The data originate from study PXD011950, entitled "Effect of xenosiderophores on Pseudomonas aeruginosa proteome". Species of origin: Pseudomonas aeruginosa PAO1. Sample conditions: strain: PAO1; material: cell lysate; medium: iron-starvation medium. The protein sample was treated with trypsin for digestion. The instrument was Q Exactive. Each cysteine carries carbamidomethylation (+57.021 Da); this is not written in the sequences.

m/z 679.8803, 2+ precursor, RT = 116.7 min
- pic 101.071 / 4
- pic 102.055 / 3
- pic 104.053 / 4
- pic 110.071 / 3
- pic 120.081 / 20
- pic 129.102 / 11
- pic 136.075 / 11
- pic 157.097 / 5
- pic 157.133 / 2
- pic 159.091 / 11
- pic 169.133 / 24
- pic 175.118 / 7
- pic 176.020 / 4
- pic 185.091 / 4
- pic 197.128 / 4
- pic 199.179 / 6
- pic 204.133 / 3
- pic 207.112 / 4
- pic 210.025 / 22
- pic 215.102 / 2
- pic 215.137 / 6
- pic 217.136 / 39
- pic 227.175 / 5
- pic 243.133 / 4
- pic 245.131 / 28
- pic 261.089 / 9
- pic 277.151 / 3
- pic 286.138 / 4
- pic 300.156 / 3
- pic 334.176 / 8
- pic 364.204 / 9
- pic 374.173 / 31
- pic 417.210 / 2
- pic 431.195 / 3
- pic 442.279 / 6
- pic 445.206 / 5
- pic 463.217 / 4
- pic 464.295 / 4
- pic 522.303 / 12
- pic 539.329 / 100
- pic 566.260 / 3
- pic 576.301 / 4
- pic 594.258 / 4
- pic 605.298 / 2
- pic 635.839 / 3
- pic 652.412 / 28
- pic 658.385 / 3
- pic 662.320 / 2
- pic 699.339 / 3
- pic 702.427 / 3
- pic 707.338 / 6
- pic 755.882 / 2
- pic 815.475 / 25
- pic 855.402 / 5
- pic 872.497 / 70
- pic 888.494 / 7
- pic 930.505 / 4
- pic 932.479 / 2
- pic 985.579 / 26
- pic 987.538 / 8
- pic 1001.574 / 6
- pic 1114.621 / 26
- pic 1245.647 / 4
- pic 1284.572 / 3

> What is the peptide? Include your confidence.
  LMELGYLPPLRG, 0.99

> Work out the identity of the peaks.
442.279 y4; 539.329 y5; 652.412 y6; 815.475 y7; 872.497 y8; 985.579 y9; 1114.621 y10; 245.131 b2; 374.173 b3; 707.338 b6; 522.303 y5-NH3; 217.136 a2; 215.137 int EL-CO; 243.133 int EL; 261.089 int ME; 277.151 int YL; 300.156 int ELG; 334.176 int LGY; 431.195 int MELG; 463.217 int ELGY; 464.295 int PPLR; 102.055 immonium E; 104.053 immonium M; 136.075 immonium Y

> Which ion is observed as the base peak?
That peak, m/z 539.329, is y5: the last 5 residues (PPLRG), charge 1+.

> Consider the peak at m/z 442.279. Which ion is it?
The peak at m/z 442.279 belongs to y4, i.e. the last 4 residues (PLRG), charge 1+.